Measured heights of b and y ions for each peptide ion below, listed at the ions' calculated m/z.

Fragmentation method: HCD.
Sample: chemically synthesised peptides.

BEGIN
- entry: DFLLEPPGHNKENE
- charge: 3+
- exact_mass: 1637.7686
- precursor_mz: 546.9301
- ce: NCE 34
Peak,m/z (Th),rel_int,Ion
1,148.060,8,y1
2,262.103,5,y2
3,263.103,35,b2
4,376.187,9,b3
5,385.675,2,y6^2
6,462.712,12,y8^2
7,511.239,100,y9^2
8,519.241,1,y4
9,575.760,2,y10^2
10,632.302,3,y11^2
11,633.284,2,y5
12,688.844,3,y12^2
13,689.344,2,b12^2
14,827.364,2,y7
15,924.417,6,y8
16,1021.470,10,y9
END

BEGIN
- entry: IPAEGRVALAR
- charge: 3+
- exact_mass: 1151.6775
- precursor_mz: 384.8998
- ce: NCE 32
Peak,m/z (Th),rel_int,Ion
1,175.119,14,y1
2,246.156,2,y2
3,359.240,2,y3
4,371.738,29,y7^2
5,397.730,1,b8^2
6,430.277,5,y4
7,436.259,26,y8^2
8,471.778,100,y9^2
9,520.304,88,y10^2
10,529.346,6,y5
11,794.452,2,b8
END

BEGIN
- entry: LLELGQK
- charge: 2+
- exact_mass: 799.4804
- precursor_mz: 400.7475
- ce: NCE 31
Peak,m/z (Th),rel_int,Ion
1,147.113,26,y1
2,227.175,30,b2
3,275.171,7,y2
4,332.193,41,y3
5,344.205,1,y6^2
6,356.218,6,b3
7,445.277,42,y4
8,574.320,100,y5
9,687.404,55,y6
END

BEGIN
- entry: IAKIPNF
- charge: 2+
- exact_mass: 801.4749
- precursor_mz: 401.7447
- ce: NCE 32
Peak,m/z (Th),rel_int,Ion
1,166.086,19,y1
2,185.128,7,b2
3,280.129,15,y2
4,313.223,23,b3
5,377.182,100,y3
6,426.307,28,b4
7,490.266,8,y4
8,523.360,3,b5
9,618.361,6,y5
10,689.398,12,y6
END

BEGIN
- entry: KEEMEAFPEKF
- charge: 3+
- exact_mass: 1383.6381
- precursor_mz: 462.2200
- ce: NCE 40
Peak,m/z (Th),rel_int,Ion
1,166.086,17,y1
2,258.145,27,b2
3,260.642,47,y4^2
4,294.181,100,y2
5,387.187,20,b3
6,423.224,22,y3
7,434.216,2,y7^2
8,518.228,24,b4
9,520.277,75,y4
10,647.271,24,b5
11,667.345,7,y5
12,718.308,31,b6
END